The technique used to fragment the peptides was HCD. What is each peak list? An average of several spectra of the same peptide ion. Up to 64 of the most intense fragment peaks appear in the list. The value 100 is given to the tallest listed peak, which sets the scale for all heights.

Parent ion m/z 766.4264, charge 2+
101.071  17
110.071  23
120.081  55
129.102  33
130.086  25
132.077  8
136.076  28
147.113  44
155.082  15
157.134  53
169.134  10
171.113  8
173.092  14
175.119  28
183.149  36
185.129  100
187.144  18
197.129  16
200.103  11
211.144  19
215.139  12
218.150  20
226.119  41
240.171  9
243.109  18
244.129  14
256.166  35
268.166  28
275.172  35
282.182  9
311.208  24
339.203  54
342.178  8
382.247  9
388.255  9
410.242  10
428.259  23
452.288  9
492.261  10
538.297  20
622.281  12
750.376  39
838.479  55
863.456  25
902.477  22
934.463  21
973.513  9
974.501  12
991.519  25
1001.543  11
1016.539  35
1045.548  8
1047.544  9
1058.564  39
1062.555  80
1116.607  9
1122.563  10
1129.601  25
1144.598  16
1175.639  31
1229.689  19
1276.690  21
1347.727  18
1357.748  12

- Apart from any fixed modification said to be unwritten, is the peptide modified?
  Yes; a sodium ion in place of a proton on D10.

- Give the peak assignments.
  101.07 = immonium Q, 129.10 = y(1)-H2O, 130.09 = y(1)-NH3, 147.11 = y(1), 155.08 = internal-AT-H2O, 157.13 = a(2), 171.11 = internal-IG, 173.09 = internal-AT, 183.15 = internal-LP-CO, 185.13 = b(2), 187.14 = internal-TI-CO, 197.13 = internal-TI-H2O, 200.10 = internal-AQ, 211.14 = internal-LP, 215.14 = internal-TI, 218.15 = y(2), 226.12 = internal-AAT-H2O, 244.13 = internal-AAT, 256.17 = b(3), 275.17 = y(3), 339.20 = b(4)-H2O, 388.26 = y(4), 410.24 = internal-AQLP, 452.29 = b(5)-H2O, 750.38 = y(7), 863.46 = y(8), 973.51 = y(9)-H2O, 974.50 = y(9)-NH3, 991.52 = y(9), 1016.54 = b(10), 1062.56 = y(10), 1116.61 = a(11), 1144.60 = b(11), 1175.64 = y(11), 1276.69 = y(12), 1347.73 = y(13)

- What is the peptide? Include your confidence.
  #1 LAATIAQLPDQIGAK plus a sodium ion in place of a proton (+21.982 Da), site not determined	very high

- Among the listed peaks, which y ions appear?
  y1, y2, y3, y4, y7, y8, y9, y10, y11, y12 and y13.

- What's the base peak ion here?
  Ion b(2) is the peak at m/z 185.129: the first 2 residues (LA), charge 1+.